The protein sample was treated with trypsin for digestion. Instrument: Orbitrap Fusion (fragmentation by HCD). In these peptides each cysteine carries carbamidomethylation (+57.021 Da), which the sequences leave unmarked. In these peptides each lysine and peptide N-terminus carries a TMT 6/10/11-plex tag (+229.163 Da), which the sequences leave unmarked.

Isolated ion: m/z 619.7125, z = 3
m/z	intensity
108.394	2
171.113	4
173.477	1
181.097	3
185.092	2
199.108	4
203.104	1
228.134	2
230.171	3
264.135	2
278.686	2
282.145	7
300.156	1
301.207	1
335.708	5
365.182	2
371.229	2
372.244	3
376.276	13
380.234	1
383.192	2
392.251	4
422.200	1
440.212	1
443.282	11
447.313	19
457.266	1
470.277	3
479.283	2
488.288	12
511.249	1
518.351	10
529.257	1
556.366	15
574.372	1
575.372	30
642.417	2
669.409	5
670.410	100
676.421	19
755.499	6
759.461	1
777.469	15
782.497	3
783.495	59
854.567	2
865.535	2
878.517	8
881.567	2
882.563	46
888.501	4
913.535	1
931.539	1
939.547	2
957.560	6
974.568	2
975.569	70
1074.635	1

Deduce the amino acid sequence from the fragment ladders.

For the precursor at m/z 619.7125 in charge state 3+, the neutral mass is 1856.116 Da.

y series from the C-terminal end, starting value H2O + H+ (19.018):
y1 376.276: +357.258 = K(+229.16)
y2 447.313: +71.037 = A
y3 518.351: +71.038 = A
y4 575.372: +57.021 = G
y5 676.421: +101.049 = T
y6 777.469: +101.048 = T
y7 878.517: +101.048 = T
y8 975.569: +97.052 = P
y9 1074.635: +99.066 = V
Last y ion to whole peptide (MH+): 782.49 = residues not identified by this step

b series from the N-terminal end, starting value H+ (1.007):
b1 301.207: +300.200 = A with the terminal +229.16
b2 372.244: +71.037 = A
b3 443.282: +71.038 = A
b4 556.366: +113.084 = L/I
b5 670.410: +114.044 = N
b6 783.495: +113.085 = L/I
b7 882.563: +99.068 = V

matched_peptide = AAALNIVPTTTGAAK; calculated_mass = 1856.114 Da. Telling L from I takes more than these masses.

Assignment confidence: 0.99
Assigned peaks: 376.28 y1, 447.31 y2, 518.35 y3, 575.37 y4, 676.42 y5, 777.47 y6, 878.52 y7, 975.57 y8, 488.29 y8++, 1074.64 y9, 301.21 b1, 372.24 b2, 443.28 b3, 556.37 b4, 670.41 b5, 783.50 b6, 882.56 b7, 759.46 y6-H2O, 380.23 y6-H2O++, 957.56 y8-H2O, 479.28 y8-H2O++, 865.54 b7-NH3, 642.42 a5, 755.50 a6, 854.57 a7, 171.11 int(PT-CO), 181.10 int(PT-H2O), 185.09 int(TT-H2O), 199.11 int(PT), 203.10 int(TT), 228.13 int(LN), 282.15 int(PTT-H2O), 300.16 int(PTT), 230.17 whole tag